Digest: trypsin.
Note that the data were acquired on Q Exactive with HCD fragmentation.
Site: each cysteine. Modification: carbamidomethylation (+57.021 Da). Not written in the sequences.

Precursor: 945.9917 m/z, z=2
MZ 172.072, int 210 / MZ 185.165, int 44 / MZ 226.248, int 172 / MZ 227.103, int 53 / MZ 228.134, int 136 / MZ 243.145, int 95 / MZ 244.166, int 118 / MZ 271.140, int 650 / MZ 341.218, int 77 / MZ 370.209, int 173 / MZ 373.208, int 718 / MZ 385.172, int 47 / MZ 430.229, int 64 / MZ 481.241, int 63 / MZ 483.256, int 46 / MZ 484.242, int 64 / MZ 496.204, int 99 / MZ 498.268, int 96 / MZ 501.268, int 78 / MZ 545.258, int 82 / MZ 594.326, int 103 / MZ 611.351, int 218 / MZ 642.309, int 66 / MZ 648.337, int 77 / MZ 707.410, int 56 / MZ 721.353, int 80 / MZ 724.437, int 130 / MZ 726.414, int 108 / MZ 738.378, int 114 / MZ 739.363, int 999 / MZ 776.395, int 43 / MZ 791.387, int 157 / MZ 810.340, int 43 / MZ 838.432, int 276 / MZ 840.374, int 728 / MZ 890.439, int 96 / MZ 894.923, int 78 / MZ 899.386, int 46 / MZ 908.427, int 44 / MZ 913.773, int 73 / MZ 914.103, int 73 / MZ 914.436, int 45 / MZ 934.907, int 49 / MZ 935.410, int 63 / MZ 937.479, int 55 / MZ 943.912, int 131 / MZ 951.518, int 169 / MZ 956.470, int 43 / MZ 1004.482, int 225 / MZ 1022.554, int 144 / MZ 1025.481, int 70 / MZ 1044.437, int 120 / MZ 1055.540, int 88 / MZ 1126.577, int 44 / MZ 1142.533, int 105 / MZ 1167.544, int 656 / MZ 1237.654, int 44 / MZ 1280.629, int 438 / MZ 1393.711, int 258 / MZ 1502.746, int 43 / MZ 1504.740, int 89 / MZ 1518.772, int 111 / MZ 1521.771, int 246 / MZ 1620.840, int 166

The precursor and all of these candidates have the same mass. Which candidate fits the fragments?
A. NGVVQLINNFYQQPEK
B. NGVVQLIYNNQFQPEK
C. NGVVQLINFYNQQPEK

NGVVQLIYNNQFQPEK (B). Matched fragment ions of the b and y series: 14 for A, 18 for B and 14 for C.

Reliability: high
Ions assigned: y3 +PEK at 373.208 | y4 +Q at 501.268 | y5 +F at 648.337 | y6 +Q at 776.395 | y7 +N at 890.439 | y8 +N at 1004.482 | y9 +Y at 1167.544 | y10 +I at 1280.629 | y11 +L at 1393.711 | y12 +Q at 1521.771 | y13 +V at 1620.840 | b2 +NG at 172.072 | b3 +V at 271.140 | b4 +V at 370.209 | b5 +Q at 498.268 | b6 +L at 611.351 | b7 +I at 724.437 | b13 at 1518.772 | y4-H2O at 483.256 | y4-NH3 at 484.242 | y12-NH3 at 1504.740 | b5-NH3 at 481.241 | b6-NH3 at 594.326 | b7-NH3 at 707.410 | a3 at 243.145 | parent-NH3²⁺ at 937.479 | internal-PE at 227.103 | internal-VQ at 228.134 | internal-VQL at 341.218